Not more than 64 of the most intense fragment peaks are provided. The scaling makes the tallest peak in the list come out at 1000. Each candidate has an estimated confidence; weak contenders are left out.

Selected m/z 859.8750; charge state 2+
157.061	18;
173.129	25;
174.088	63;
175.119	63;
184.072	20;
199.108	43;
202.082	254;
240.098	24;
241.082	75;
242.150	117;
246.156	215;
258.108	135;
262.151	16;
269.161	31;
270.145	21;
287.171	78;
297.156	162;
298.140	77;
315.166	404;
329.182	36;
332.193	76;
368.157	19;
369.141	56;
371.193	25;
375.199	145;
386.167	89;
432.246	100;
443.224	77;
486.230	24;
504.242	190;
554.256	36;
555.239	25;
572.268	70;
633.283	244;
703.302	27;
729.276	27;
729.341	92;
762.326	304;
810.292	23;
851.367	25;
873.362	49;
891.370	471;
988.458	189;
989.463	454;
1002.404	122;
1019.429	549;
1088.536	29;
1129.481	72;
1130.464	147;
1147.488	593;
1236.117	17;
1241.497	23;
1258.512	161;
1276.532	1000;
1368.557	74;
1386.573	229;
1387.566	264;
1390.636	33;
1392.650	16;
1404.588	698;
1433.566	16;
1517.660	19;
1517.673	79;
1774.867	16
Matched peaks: y1 +R = 175.119 | y2 +A = 246.156 | y3 +E = 375.199 | y4 +E = 504.242 | y5 +E = 633.283 | y6 +E = 762.326 | y7 +E = 891.370 | y8 +Q = 1019.429 | y9 +Q = 1147.488 | y10 +E = 1276.532 | y11 +Q = 1404.588 | y12 +L = 1517.673 | b2 +NS = 202.082 | b3 +L = 315.166 | b4 +Q = 443.224 | b5 +E = 572.268 | y4-H2O = 486.230 | y7-H2O = 873.362 | y8-NH3 = 1002.404 | y9-H2O = 1129.481 | y9-NH3 = 1130.464 | y10-H2O = 1258.512 | y11-H2O = 1386.573 | y11-NH3 = 1387.566 | b2-H2O = 184.072 | b3-H2O = 297.156 | b3-NH3 = 298.140 | b5-H2O = 554.256 | b5-NH3 = 555.239 | a2 = 174.088 | a3 = 287.171 | p-NH3++ = 851.367 | int(QE-H2O) = 240.098 | int(LQ) = 242.150 | int(QE) = 258.108 | int(SLQ) = 329.182 | int(QEQ-H2O) = 368.157 | int(LQE) = 371.193 | int(QEQ) = 386.167
Best candidate: NSLQEQQEEEEEAR (secure, 99%)
Formula: C67H107N21O32
Calculated mass: 1717.7391 Da
Matched intensity: 83%
Bond coverage: 12 of 13
Protein: Myosin-10 (Myh10, Q61879)
Measured neutral mass: 1717.735 Da
Stretches of unproven order: N1-S2

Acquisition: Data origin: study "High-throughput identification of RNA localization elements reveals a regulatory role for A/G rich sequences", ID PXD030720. Derived from Mus musculus. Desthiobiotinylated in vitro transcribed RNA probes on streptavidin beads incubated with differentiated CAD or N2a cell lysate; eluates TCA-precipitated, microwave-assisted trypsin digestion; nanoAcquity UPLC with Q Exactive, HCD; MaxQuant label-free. Protease used: trypsin. MS instrument: Q Exactive HF. Peaks come from MaxQuant's processed lists, in which most multiply charged fragments are given as 1+.